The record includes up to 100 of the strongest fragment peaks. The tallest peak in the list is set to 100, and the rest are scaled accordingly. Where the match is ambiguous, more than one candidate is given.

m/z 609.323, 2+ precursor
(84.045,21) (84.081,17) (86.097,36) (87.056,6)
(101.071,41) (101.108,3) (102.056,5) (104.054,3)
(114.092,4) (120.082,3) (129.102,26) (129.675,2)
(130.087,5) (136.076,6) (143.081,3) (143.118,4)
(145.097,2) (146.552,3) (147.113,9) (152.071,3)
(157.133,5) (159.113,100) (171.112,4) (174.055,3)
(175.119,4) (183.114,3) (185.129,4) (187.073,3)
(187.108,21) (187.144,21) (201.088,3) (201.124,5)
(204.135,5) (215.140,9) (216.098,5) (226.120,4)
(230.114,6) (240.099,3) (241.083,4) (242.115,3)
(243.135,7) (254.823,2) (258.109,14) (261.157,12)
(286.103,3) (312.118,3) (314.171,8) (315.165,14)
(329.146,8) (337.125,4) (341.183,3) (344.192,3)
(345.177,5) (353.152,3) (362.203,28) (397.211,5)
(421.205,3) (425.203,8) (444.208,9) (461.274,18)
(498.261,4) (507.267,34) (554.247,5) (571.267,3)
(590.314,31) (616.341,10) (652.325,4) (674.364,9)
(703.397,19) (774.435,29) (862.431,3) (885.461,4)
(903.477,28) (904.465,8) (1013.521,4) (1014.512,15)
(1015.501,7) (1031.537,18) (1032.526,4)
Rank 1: SVQEALEVTNK, probability 0.99
Modifications: none
Chemical formula: C51H88N14O20
Intensity explained: 79%
Protein: Fe-S iron-sulfur cluster assembly protein, NifU family (nifU, B0MA18)
Protein positions: 77-87
Measured neutral mass: 1216.631 Da
Residues the ladder does not order: S1-V2
Fragment assignments: 147.113 y1 | 261.157 y2 | 362.203 y3 | 461.274 y4 | 590.314 y5 | 703.397 y6 | 774.435 y7 | 903.477 y8 | 1031.537 y9 | 187.108 b2 | 315.165 b3 | 444.208 b4 | 129.102 y1-H2O | 130.087 y1-NH3 | 344.192 y3-H2O | 345.177 y3-NH3 | 885.461 y8-H2O | 1013.521 y9-H2O | 1014.512 y9-NH3 | 507.267 y9-H2O²⁺ | 159.113 a2 | 157.133 internal AL-CO | 183.114 internal VT-H2O | 185.129 internal AL | 201.088 internal EA | 201.124 internal VT | 215.140 internal LE-CO | 216.098 internal TN | 230.114 internal QE-CO | 240.099 internal QE-H2O | 243.135 internal LE | 258.109 internal QE | 314.171 internal EAL | 329.146 internal QEA | 84.045 E-H2O immonium | 84.081 K-NH3 immonium | 86.097 L/I immonium | 87.056 N immonium | 101.071 Q immonium | 101.108 K immonium | 102.056 E immonium

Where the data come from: The study's record names Anaerostipes caccae and Pseudoramibacter alactolyticus. The sample: material: cells; time: mid-exponential phase. Enzyme used for proteolysis: trypsin. Mass spectrometer Q Exactive, fragmentation HCD.